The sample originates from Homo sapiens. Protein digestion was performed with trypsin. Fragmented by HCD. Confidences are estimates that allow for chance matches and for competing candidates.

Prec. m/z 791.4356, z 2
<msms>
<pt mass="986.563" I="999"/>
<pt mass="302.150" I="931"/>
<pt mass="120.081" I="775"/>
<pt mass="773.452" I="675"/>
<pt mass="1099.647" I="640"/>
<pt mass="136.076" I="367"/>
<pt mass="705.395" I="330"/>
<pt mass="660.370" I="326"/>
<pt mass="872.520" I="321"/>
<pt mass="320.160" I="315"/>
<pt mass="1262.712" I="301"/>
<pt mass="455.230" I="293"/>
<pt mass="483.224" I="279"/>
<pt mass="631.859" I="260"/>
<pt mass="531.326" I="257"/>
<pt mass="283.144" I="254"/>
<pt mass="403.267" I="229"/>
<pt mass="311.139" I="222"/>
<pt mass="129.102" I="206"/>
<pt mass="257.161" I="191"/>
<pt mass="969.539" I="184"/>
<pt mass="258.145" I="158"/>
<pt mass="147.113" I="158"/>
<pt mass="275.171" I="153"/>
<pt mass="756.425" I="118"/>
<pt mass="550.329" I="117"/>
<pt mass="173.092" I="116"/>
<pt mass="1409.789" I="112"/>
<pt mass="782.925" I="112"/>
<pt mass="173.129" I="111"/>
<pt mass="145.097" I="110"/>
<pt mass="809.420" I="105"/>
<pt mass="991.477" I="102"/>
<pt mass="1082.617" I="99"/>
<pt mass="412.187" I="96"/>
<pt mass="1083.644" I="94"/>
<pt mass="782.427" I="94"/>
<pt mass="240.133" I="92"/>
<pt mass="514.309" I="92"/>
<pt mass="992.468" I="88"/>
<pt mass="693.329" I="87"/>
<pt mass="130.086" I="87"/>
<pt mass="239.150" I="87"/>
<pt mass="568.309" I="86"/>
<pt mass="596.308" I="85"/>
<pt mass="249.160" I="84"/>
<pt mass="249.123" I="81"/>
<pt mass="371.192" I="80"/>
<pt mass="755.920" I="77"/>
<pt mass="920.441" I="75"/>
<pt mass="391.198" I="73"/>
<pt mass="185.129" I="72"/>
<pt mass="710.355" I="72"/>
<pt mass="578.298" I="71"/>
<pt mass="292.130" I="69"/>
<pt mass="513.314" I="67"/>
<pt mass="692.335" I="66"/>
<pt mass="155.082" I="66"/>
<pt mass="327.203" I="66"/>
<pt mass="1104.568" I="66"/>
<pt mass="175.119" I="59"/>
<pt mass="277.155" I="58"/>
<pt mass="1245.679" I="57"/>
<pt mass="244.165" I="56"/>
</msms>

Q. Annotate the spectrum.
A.
  147.113 y(1)
  275.171 y(2)
  403.267 y(3)
  531.326 y(4)
  660.370 y(5)
  773.452 y(6)
  872.520 y(7)
  986.563 y(8)
  1099.647 y(9)
  550.329 y(9)²⁺
  1262.712 y(10)
  631.859 y(10)²⁺
  1409.789 y(11)
  705.395 y(11)²⁺
  755.920 y(12)²⁺
  173.092 b(2)
  320.160 b(3)
  483.224 b(4)
  596.308 b(5)
  710.355 b(6)
  809.420 b(7)
  129.102 y(1)-H2O
  130.086 y(1)-NH3
  257.161 y(2)-H2O
  258.145 y(2)-NH3
  513.314 y(4)-H2O
  756.425 y(6)-NH3
  969.539 y(8)-NH3
  1082.617 y(9)-NH3
  1245.679 y(10)-NH3
  155.082 b(2)-H2O
  302.150 b(3)-H2O
  578.298 b(5)-H2O
  692.335 b(6)-H2O
  693.329 b(6)-NH3
  145.097 a(2)
  455.230 a(4)
  782.427 precursor-H2O²⁺
  782.925 precursor-NH3²⁺
  249.123 internal-TF
  249.160 internal-YL-CO
  277.155 internal-YL
  283.144 internal-FY-CO
  311.139 internal-FY
  327.203 internal-LNV
  371.192 internal-LEQ
  391.198 internal-YLN
  412.187 internal-TFY
  120.081 Imm-F
  136.076 Imm-Y

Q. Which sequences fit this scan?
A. ATFYLNVLEQKQK
How sure: 99%

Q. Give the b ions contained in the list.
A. b2, b3, b4, b5, b6 and b7.

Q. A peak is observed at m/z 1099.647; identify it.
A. m/z 1099.647 = y(9); the last 9 residues (LNVLEQKQK), charge 1+.